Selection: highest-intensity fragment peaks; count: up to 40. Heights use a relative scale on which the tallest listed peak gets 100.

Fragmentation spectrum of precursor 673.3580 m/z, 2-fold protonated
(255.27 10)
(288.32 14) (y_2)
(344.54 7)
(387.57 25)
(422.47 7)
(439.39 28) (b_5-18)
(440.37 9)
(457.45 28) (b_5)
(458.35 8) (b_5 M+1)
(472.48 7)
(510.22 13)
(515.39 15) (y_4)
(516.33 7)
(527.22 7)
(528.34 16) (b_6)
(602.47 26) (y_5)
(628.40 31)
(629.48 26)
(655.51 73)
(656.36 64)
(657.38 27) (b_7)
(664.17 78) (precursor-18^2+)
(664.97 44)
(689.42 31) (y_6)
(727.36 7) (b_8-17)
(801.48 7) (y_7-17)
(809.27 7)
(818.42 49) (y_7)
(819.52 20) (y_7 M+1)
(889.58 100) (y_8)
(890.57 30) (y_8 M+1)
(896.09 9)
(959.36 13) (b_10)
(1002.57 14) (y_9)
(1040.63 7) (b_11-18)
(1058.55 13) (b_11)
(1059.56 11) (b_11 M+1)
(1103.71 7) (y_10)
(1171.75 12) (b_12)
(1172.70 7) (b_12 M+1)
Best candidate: GGQTLAESSQVLR
Assignment confidence: 99%
Precursor mass error: +1.3 ppm
Protein: Photosystem I assembly protein Ycf4 (ycf4, P72705)

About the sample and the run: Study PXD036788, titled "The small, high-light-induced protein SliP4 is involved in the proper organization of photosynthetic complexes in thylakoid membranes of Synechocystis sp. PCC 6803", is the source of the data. Source species: Synechocystis sp. PCC 6803. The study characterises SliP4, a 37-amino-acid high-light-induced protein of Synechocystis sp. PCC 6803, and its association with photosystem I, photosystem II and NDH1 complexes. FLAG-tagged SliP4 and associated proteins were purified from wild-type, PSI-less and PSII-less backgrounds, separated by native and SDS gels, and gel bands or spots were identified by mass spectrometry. Enzyme used for proteolysis: trypsin. Acquisition instrument: LTQ Orbitrap Velos. Fragment m/z values are accurate only to about 0.5.